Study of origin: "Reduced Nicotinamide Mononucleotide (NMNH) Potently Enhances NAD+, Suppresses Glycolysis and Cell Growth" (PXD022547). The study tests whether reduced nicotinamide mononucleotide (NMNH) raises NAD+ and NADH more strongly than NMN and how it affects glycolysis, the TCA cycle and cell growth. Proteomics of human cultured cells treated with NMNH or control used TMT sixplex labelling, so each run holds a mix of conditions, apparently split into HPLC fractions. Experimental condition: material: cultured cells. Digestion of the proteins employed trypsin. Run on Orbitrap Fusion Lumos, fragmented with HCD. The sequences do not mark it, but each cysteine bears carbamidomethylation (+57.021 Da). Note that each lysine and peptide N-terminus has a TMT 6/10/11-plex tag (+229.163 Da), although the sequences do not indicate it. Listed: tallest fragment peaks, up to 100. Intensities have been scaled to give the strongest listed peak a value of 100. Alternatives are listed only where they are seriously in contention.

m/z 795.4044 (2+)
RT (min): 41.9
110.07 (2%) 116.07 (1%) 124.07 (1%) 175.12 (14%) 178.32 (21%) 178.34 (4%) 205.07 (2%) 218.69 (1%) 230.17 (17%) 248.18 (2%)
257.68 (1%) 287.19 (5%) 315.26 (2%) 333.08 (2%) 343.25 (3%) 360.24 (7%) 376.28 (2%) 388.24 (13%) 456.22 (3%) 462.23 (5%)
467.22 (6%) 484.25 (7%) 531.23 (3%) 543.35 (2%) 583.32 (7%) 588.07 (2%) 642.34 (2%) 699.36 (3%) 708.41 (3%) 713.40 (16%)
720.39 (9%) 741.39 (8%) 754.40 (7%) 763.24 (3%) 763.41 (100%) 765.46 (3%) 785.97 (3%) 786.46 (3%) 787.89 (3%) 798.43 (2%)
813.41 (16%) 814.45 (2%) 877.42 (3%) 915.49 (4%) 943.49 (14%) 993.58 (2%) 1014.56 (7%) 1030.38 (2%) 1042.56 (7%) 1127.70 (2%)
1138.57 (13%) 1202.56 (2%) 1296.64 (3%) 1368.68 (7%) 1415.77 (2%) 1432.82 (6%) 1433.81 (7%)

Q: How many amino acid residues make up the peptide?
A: It contains 12 residues.

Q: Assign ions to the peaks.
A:
y1 175.12
y10 1202.56
b1 287.19
b2 388.24
b5 713.40
b6 814.45
b7 943.49
b8 1042.56
y4-CH4SO 484.25
y4-NH3 531.23
y5-CH4SO 583.32
y7-CH4SO 813.41
y10-CH4SO 1138.57
a2 360.24
a6 786.46
a7 915.49
precursor-CH4SO^2+ 763.41
whole tag 230.17

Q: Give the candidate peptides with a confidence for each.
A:
#1 GTPLDTEVPM(ox)ER | 99%

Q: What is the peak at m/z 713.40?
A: You are looking at b5 at m/z 713.40, which corresponds to the first 5 residues (GTPLD), charge 1+.

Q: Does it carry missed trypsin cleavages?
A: Count: 0.

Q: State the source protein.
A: Pyruvate carboxylase, mitochondrial (PC, P11498), residues 819 to 830.

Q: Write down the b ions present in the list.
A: b1, b2, b5, b6, b7 and b8.